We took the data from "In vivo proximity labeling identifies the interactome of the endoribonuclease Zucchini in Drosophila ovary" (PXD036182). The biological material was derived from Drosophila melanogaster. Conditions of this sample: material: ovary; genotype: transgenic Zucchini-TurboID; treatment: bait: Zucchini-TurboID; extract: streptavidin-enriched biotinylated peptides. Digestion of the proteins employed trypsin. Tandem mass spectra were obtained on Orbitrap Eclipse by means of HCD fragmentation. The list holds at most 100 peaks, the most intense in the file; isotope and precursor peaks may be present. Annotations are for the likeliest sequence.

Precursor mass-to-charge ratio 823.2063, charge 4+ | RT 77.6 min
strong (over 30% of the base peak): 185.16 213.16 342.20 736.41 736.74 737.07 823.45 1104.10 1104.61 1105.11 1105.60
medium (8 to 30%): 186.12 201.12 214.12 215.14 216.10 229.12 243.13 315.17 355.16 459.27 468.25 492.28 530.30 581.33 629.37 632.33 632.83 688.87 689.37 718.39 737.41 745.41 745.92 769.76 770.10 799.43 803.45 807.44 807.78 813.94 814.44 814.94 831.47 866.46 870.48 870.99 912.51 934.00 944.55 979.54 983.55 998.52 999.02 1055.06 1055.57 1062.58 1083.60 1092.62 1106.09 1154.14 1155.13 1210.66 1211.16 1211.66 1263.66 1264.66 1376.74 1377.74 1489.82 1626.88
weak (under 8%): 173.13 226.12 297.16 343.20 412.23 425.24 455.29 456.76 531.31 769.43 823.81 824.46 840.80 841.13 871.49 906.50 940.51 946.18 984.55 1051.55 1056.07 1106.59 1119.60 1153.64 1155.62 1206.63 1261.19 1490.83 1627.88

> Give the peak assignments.
459.27  y5
530.30  y6 +A
629.37  y7 +V
412.23  y8^2 +H(+57.02)
1062.58  y11 +PAA
1119.60  y12 +G
1206.63  y13 +S
1263.66  y14 +G
632.33  y14^2
1376.74  y15 +I
688.87  y15^2
1489.82  y16 +L
745.41  y16^2
1626.88  y17 +H
813.94  y17^2
1104.10  y22^2
736.41  y22^3
1153.64  y23^2 +V
769.43  y23^3
1210.66  y24^2 +N
807.44  y24^3
213.16  b2 +LV
342.20  b3 +E
455.29  b4 +L
1083.60  b10
185.16  a2
173.13  internal-TV-28
186.12  internal-VN-28
201.12  internal-TV
214.12  internal-VN
215.14  internal-LT
216.10  internal-TN
226.12  internal-PQ
229.12  internal-VE
243.13  internal-EL
297.16  internal-GPAA
315.17  internal-NTV
355.16  internal-PQE
468.25  internal-PQEI
581.33  internal-PQEII
718.39  internal-PQEIIH
343.20  b3+i
531.31  y6+i
632.83  y14^2+i
689.37  y15^2+i
736.74  y22^3+i
737.07  y22^3+2i
737.41  y22^3+3i
745.92  y16^2+i
769.76  y23^3+i
770.10  y23^3+2i
807.78  y24^3+i
814.44  y17^2+i
814.94  y17^2+2i
1104.61  y22^2+i
1105.11  y22^2+2i
1154.14  y23^2+i
1211.16  y24^2+i
1211.66  y24^2+2i
1264.66  y14+i
1377.74  y15+i
1490.83  y16+i
1627.88  y17+i

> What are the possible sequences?
LVELTNTVNVPQEIIHLIGSGPAAH(+57.02)VAGVAGR
Match confidence: fairly high, 90%